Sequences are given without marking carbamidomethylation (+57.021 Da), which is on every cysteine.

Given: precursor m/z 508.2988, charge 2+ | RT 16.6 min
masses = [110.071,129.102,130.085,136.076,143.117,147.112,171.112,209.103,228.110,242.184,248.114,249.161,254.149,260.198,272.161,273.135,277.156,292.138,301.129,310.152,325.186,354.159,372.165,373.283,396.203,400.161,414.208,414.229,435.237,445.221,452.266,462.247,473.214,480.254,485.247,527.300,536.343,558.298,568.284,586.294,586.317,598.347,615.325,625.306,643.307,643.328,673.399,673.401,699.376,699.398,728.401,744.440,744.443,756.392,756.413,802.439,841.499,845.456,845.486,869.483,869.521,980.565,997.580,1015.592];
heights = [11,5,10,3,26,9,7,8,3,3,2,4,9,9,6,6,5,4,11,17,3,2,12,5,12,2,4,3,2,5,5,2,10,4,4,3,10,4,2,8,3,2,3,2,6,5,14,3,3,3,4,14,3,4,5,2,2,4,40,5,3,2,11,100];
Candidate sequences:
1) GLTAHYLLK - high, 99%
PTMs: none; Calculated monoisotopic mass: 1014.5862 Da; Precursor error: -3.1 ppm; Share of listed intensity explained: 73%; Bond coverage: 7 of 8; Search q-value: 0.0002; Observed mass: 1014.583 Da; Residues whose order the peaks leave open: G1-L2
Marked peaks:
ion	m/z
p	1015.592
y7	845.486
a2	143.117
int(TAH)	310.152
y6	744.440
int(AHY)	372.165
imm H	110.071
y1-NH3	130.085
y4	536.343
int(TAHY)	473.214
y1	147.112
y2	260.198
b3-H2O	254.149
b2	171.112
b3	272.161
b6	643.328
y1-H2O	129.102
a5	452.266
y3	373.283
b8	869.483
b7	756.413
int(TAH-H2O)	292.138
b5	480.254
int(AHYL)	485.247
a7	728.401
int(HYL)	414.208
int(HYLL)	527.300
imm Y	136.076
y5	673.401
b4-H2O	325.186
a6	615.325
y2-H2O	242.184
b6-H2O	625.306
b8(2+)	435.237
a8	841.499
b5-H2O	462.247

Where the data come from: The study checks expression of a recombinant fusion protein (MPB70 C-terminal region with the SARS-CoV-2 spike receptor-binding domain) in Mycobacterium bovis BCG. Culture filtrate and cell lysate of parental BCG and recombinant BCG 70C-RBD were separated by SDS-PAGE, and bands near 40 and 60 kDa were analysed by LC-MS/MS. Conditions of this sample: organism: Mycobacterium bovis BCG; medium: Sauton medium; extract: SDS-PAGE gel band, in-gel trypsin digest. The enzyme used for digestion was trypsin. Instrument = TripleTOF 5600.